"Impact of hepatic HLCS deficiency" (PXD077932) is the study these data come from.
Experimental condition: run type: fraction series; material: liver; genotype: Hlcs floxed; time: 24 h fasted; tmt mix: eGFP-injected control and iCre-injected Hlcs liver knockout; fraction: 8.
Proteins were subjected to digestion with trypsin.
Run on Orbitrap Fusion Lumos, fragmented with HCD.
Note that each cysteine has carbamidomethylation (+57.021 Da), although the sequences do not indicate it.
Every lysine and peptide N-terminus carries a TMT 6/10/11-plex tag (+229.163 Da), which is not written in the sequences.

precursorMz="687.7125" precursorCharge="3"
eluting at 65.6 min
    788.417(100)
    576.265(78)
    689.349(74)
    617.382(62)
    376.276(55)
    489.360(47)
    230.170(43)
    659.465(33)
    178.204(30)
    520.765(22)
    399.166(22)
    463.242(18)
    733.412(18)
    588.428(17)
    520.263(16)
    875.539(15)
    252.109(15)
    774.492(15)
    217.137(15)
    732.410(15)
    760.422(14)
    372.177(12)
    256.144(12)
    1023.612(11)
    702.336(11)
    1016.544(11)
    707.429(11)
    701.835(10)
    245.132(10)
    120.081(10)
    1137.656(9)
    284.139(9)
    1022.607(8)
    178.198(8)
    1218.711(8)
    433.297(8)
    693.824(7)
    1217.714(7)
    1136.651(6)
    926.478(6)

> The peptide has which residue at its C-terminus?
Residue: lysine (K).

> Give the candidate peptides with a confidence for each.
ACDLVHNFTDAVIK (confidence 99%)

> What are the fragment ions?
y1 = 376.276, y2 = 489.360, y3 = 588.428, y4 = 659.465, y5 = 774.492, y6 = 875.539, y7 = 1022.607, y8 = 1136.651, b3 = 576.265, b4 = 689.349, b5 = 788.417, b6(2+) = 463.242, b7(2+) = 520.263, b10(2+) = 701.835, a5 = 760.422, HN internal = 252.109, imm(F) = 120.081, tag ion = 230.170, b10(2+) M+1 = 702.336

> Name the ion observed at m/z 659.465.
m/z 659.465 is due to y4, that is, the last 4 residues (AVIK), charge 1+.

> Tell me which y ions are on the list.
y1, y2, y3, y4, y5, y6, y7 and y8.

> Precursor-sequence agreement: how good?
The theoretical value, m/z 687.7116, yields a relative error of +1.3 ppm.